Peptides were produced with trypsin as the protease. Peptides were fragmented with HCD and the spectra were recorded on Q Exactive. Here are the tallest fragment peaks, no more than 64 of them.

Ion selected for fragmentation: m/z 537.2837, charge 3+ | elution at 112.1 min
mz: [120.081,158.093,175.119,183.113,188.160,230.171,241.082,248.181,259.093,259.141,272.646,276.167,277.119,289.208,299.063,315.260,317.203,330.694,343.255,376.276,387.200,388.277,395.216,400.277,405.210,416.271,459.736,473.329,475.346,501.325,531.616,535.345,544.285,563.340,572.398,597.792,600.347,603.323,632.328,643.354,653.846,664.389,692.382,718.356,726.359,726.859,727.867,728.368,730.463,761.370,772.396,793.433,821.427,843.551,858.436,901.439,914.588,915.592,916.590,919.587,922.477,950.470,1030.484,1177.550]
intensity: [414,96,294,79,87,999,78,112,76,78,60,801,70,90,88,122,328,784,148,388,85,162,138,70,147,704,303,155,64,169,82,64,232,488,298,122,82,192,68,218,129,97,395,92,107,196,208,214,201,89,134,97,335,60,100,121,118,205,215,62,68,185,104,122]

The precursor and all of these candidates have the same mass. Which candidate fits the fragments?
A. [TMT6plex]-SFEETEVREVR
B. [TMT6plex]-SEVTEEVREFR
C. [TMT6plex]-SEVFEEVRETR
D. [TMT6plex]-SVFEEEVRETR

D, namely [TMT6plex]-SVFEEEVRETR. b and y ions matched to peaks: 3 for A, 3 for B, 12 for C and 14 for D.

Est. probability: 0.99
Fragment matches: 230.171 [tag ion], 276.167 [y(2)+], 330.694 [y(5)++], 416.271 [b(2)+], 563.340 [b(3)+], 120.081 [Imm-F], 692.382 [b(4)+], 821.427 [b(5)+], 317.203 [b(1)+], 459.736 [y(7)++], 175.119 [y(1)+], 544.285 [y(4)-NH3+], 643.354 [y(5)-NH3+], 603.323 [b(8)++], 950.470 [b(6)+], 388.277 [a(2)+], 405.210 [y(3)+], 395.216 [y(6)++], 772.396 [y(6)-NH3+], 597.792 [y(9)++], 1177.550 [y(9)-NH3+], 901.439 [y(7)-NH3+], 1030.484 [y(8)-NH3+], 793.433 [a(5)+], 664.389 [a(4)+], 158.093 [y(1)-NH3+], 289.208 [a(1)+], 387.200 [y(3)-H2O+], 259.141 [y(2)-NH3+], 241.082 [int. EE-H2O], 259.093 [int. EE], 277.119 [int. FE], 922.477 [a(6)+], 535.345 [a(3)+], 272.646 [y(4)-NH3++]